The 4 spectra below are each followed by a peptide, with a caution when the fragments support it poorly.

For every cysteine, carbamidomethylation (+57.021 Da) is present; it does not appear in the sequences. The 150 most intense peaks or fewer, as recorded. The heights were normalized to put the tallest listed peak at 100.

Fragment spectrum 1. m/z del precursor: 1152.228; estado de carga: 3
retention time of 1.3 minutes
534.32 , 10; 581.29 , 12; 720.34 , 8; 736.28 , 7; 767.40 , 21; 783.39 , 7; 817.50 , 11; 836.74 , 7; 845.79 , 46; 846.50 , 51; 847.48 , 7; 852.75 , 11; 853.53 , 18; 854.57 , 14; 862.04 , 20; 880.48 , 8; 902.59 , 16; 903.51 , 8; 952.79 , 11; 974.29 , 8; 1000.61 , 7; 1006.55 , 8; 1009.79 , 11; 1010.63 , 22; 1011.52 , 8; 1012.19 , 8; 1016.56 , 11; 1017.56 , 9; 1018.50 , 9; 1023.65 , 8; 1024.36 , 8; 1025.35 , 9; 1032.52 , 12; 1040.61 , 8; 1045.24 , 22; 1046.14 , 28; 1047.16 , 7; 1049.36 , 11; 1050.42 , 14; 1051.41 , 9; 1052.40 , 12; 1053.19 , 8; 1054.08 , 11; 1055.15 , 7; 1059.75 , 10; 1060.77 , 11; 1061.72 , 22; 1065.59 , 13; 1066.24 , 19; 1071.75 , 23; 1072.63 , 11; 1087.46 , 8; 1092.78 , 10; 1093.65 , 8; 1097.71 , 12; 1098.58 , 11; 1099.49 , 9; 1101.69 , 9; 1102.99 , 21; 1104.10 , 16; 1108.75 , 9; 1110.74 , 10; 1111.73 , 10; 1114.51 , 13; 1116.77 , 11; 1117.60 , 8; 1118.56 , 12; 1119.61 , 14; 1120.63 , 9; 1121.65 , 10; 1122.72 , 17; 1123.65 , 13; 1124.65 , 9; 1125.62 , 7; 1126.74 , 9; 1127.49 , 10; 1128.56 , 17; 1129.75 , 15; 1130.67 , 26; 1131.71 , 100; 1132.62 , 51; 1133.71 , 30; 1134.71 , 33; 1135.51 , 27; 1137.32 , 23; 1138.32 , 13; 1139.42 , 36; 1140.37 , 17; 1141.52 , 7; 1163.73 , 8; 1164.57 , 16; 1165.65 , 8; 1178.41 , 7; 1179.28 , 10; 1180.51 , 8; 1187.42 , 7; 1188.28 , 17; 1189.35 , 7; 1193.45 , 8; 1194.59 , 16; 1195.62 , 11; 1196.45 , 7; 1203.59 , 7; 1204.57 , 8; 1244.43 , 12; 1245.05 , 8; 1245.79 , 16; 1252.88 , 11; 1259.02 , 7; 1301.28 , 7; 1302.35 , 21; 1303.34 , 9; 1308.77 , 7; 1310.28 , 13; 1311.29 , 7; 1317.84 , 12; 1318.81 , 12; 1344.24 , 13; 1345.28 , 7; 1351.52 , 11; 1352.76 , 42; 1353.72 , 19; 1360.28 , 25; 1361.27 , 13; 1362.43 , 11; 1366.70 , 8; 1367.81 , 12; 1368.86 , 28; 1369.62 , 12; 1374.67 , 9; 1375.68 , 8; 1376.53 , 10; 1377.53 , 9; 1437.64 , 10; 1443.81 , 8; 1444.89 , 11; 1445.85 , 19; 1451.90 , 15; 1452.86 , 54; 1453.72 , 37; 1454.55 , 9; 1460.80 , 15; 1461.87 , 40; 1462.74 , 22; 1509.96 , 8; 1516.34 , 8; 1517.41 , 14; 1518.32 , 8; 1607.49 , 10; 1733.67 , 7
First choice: LEYQW(diox)TNNIGNANTIGTRPDNGLLSVGVSYR - uncertain, 60%
Annotated peaks:
534.32 b4
581.29 y5
767.40 y7
817.50 y15++
845.79 y16++
880.48 y8
902.59 y17++ or b16-H2O++
1050.42 y10
1051.41 y10 isotope
1164.57 y11
1165.65 y11 isotope
1194.59 b9
1195.62 b9 isotope
1376.53 y13
1377.53 y13 isotope
1437.64 b26++

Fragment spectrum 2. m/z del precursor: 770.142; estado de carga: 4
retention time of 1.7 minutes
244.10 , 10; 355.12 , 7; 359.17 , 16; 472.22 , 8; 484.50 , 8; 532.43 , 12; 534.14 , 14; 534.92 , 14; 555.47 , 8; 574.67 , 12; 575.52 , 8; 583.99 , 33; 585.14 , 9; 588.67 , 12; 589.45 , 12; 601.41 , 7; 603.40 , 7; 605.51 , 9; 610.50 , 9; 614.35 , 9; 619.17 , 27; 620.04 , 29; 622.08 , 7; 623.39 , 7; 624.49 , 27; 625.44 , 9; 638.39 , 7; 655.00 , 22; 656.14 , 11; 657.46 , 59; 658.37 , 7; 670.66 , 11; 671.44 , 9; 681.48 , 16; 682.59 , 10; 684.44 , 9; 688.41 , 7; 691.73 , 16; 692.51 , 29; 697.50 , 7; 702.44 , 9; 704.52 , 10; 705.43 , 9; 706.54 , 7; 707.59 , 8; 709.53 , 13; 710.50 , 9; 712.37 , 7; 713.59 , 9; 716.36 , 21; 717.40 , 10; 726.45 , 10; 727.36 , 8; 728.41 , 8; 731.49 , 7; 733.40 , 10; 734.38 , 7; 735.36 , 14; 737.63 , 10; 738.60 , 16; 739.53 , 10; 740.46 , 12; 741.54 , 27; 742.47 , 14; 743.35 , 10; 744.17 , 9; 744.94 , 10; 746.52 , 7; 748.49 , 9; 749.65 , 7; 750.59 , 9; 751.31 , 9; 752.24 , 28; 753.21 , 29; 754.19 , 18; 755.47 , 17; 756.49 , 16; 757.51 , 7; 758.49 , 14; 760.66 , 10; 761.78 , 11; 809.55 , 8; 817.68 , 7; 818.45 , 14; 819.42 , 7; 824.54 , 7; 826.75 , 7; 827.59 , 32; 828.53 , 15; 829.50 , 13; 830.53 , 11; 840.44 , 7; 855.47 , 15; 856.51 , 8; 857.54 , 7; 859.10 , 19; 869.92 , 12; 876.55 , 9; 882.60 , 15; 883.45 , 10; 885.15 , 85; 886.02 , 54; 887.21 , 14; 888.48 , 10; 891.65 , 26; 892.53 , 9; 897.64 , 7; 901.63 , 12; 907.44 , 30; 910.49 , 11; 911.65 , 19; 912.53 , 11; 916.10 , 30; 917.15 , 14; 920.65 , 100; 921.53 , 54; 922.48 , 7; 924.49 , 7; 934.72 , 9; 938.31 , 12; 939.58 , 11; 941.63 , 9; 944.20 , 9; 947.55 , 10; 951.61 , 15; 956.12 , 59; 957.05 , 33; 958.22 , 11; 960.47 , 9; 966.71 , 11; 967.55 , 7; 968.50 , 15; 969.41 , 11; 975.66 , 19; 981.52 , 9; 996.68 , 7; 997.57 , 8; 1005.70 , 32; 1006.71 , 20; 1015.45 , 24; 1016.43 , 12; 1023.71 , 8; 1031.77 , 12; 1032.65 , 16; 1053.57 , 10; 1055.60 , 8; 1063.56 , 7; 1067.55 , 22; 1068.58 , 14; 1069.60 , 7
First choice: GAQATDIVVLVVAADDGVM(ox)PQTIEAIQHAK via the M+1 peak - uncertain, 55%; alternatively GAQATDIVVLVVAADDGVM(ox)PQTIEAIQ(deam)HAK - outside chance, 25%; alternatively GAQATDIVVLVVAADDGVM(ox)PQ(deam)TIEAIQHAK - outside chance, 5%
Annotated peaks under the best match:
355.12 y3
583.99 b12++
657.46 b7
658.37 b7 isotope
712.37 b15++
827.59 y15++
855.47 b9
856.51 b9 isotope
885.15 y16++
920.65 y17++
956.12 y18++
968.50 b10
969.41 b10 isotope
1005.70 y19++
1067.55 b11
1068.58 b11 isotope

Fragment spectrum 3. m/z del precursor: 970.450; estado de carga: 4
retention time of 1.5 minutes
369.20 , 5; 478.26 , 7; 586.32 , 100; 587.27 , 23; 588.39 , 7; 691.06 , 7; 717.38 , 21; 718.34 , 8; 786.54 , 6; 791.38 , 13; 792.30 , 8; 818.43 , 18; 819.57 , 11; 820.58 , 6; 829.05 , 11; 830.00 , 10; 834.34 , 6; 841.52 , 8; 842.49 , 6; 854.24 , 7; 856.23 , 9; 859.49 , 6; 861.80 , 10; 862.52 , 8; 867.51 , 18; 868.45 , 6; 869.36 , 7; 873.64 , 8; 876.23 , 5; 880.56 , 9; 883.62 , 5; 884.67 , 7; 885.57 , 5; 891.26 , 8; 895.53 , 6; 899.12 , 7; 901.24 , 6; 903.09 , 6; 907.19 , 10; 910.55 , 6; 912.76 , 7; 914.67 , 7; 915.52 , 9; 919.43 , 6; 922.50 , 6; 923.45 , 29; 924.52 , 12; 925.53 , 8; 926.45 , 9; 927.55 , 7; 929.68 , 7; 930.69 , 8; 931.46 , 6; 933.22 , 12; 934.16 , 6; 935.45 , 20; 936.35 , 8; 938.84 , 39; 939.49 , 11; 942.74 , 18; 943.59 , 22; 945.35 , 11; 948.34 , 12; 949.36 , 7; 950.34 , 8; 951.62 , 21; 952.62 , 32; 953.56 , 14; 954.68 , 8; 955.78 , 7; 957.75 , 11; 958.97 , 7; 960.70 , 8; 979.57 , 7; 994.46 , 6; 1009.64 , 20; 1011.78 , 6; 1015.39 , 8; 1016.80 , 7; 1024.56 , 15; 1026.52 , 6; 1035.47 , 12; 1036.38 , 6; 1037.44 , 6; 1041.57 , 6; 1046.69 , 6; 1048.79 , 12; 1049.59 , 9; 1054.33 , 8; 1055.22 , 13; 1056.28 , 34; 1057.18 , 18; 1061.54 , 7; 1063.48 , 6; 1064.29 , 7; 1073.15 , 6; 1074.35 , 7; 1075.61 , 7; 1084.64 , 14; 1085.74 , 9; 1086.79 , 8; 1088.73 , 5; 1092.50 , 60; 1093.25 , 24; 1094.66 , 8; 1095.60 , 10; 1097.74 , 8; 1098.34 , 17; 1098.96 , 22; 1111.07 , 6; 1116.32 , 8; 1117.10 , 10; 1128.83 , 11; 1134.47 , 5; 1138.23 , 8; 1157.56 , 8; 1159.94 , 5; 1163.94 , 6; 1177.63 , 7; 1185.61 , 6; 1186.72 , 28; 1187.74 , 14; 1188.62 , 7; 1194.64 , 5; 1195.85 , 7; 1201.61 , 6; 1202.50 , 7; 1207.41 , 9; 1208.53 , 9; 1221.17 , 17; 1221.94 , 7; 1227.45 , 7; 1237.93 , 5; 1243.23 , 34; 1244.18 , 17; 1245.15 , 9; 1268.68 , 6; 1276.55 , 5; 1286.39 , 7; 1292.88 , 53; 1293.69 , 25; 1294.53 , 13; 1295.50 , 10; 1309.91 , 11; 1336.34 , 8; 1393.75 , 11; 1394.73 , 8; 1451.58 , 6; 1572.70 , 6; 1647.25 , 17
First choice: TGVGYPQLSAVIECADAAHGLGGM(ox)IVSDGGCTMPGDVAK via the M+1 peak - favoured, 80%
Annotated peaks:
478.26 b5
586.32 y6
587.27 y6 isotope
717.38 y7
718.34 y7 isotope
818.43 y8
819.57 y8 isotope
1035.47 y10
1036.38 y10 isotope
1056.28 b21++
1084.64 b22++
1092.50 y11
1186.72 b12 or b24++
1207.41 y12
1243.23 b25++
1276.55 y13-H2O
1292.88 b26++
1294.53 y13
1295.50 y13 isotope
1336.34 b27++
1393.75 b28++ or y14

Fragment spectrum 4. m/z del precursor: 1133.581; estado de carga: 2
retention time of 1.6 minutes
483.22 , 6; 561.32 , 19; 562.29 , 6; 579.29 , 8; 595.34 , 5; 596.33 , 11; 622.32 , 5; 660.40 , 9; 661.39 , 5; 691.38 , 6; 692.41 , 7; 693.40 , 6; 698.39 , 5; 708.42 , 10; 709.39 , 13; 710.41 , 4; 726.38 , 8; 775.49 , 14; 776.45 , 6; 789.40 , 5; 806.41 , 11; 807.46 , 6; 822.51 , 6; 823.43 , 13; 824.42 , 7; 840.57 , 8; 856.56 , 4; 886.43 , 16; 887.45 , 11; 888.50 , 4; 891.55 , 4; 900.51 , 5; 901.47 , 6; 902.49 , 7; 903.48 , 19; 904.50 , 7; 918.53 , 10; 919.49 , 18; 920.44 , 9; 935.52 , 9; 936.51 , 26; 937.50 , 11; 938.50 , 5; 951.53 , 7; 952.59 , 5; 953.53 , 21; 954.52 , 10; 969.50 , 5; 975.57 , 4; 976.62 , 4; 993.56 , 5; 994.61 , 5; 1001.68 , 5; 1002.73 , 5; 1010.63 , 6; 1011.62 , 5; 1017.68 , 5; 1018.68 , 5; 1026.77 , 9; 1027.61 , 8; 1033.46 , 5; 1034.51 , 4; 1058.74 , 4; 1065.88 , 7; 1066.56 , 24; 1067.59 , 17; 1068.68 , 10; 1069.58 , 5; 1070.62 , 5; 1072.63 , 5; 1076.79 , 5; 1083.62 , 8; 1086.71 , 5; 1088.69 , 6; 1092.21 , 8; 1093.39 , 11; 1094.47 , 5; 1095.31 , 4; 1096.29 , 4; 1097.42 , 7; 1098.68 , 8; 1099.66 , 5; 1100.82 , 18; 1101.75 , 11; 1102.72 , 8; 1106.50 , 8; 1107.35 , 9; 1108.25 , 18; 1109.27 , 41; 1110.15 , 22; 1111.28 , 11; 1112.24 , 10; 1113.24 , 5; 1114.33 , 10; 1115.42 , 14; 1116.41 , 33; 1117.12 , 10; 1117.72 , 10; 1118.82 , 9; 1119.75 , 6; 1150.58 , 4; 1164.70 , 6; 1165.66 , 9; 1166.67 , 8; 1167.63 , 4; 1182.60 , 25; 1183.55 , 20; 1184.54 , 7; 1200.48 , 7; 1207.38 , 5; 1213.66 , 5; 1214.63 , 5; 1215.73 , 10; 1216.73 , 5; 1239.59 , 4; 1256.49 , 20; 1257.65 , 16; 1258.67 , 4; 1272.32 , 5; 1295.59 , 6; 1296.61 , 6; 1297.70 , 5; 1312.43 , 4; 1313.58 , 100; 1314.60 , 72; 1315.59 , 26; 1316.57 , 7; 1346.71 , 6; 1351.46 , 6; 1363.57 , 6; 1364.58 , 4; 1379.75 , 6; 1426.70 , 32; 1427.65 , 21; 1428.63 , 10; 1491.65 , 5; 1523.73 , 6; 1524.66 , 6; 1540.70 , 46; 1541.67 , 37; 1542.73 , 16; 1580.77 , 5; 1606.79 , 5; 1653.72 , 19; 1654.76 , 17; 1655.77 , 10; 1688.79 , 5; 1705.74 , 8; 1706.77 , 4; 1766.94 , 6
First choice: LTGNNLLNLGW(kyn)YQDVSDVLK - probable, 90%
Mods: oxidation to kynurenine on W11
Annotated peaks:
483.22 b5-NH3
561.32 y5
562.29 y5 isotope
595.34 b6-H2O
596.33 b6-NH3
660.40 y6
661.39 y6 isotope
698.39 a7
708.42 b7-H2O
709.39 b7-NH3
710.41 b7-NH3 isotope
726.38 b7
775.49 y7
776.45 y7 isotope
822.51 b8-H2O
823.43 b8-NH3
824.42 b8-NH3 isotope
840.57 b8
886.43 y8-NH3
887.45 y8-NH3 isotope
903.48 y8
904.50 y8 isotope
935.52 b9-H2O
936.51 b9-NH3
937.50 b9-NH3 isotope
953.53 b9
954.52 b9 isotope
993.56 b10-NH3
1010.63 b10
1026.77 y18++
1066.56 y9
1067.59 y9 isotope
1182.60 b11-H2O
1239.59 y10-NH3
1256.49 y10
1257.65 y10 isotope
1295.59 y11-H2O
1296.61 y11-NH3
1297.70 y11-NH3 isotope
1313.58 y11
1314.60 y11 isotope
1346.71 b12-NH3
1426.70 y12
1427.65 y12 isotope
1491.65 b13
1523.73 y13-NH3
1524.66 y13-NH3 isotope
1540.70 y13
1541.67 y13 isotope
1606.79 b14
1653.72 y14
1654.76 y14 isotope
1688.79 b15-NH3
1705.74 b15
1706.77 b15 isotope
1766.94 y15

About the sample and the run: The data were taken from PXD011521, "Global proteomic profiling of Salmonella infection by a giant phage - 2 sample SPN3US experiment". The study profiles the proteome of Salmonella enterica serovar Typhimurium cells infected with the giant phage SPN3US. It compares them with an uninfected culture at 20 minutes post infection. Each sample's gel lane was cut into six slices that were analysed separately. Proteins were subjected to digestion with trypsin. Analysis was carried out on LTQ Orbitrap Velos. MS2 resolution: low (0.5 m/z tolerance).